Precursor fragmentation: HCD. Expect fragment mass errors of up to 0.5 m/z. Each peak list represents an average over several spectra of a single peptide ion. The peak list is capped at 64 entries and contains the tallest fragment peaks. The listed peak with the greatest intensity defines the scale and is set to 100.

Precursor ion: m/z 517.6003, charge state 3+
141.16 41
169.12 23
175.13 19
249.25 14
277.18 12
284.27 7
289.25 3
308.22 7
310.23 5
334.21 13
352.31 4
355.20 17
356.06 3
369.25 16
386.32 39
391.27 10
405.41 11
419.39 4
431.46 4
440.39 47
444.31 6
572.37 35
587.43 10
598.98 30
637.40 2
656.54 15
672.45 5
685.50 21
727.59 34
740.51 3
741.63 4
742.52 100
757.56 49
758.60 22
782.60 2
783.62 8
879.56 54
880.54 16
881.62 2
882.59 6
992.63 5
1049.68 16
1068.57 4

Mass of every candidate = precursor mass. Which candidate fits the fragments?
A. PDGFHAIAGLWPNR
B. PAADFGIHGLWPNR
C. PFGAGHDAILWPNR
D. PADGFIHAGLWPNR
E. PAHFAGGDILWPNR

B, i.e. PAADFGIHGLWPNR. Looking at matched b and y ions, we get 10 for A, 17 for B, 7 for C, 11 for D and 7 for E.

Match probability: 99%
Annotation: 175.13 (y1), 289.25 (y2), 386.32 (y3), 572.37 (y4), 685.50 (y5), 742.52 (y6), 879.56 (y7), 440.39 (y7^2+), 992.63 (y8), 1049.68 (y9), 598.98 (y10^2+), 656.54 (y11^2+), 727.59 (y13^2+), 169.12 (b2), 355.20 (b4), 672.45 (b7), 405.41 (b8^2+), 369.25 (y3-17), 431.46 (y7-18^2+), 141.16 (a2), 356.06 (b4 iso1), 880.54 (y7 iso1)